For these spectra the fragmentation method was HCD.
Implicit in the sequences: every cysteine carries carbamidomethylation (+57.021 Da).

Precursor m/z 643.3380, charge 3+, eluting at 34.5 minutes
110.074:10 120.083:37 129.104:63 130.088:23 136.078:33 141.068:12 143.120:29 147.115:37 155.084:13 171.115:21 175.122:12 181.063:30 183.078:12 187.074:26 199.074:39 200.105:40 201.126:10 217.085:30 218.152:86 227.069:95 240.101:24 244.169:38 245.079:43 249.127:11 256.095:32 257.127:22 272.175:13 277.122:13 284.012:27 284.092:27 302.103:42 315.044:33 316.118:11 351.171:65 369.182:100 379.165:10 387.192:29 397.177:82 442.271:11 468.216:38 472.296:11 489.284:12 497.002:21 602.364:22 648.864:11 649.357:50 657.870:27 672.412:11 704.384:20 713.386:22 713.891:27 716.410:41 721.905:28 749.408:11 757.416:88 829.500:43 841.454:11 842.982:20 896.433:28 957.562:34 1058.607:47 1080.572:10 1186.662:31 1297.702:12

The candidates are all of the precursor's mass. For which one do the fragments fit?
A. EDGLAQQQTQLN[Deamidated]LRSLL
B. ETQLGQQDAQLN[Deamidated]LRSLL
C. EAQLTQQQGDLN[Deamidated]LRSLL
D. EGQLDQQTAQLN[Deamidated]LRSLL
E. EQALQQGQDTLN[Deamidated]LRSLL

Candidate A. Count the b and y ions that match: 9 for A, 2 for B, 1 for C, 3 for D and 1 for E.

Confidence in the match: 90%
Peak labels: a2 217.09 | b2-H2O 227.07 | b2 245.08 | b3-H2O 284.09 | b3 302.10 | b4-H2O 397.18 | b5-H2O 468.22 | y11-H2O^2 648.86 | y11-NH3^2 649.36 | y11^2 657.87 | y12-NH3^2 713.39 | y12-NH3^2 13C 713.89 | y12^2 721.91 | y13^2 757.42 | y7 829.50 | y8 957.56 | y9 1058.61 | y10 1186.66 | y11-NH3 1297.70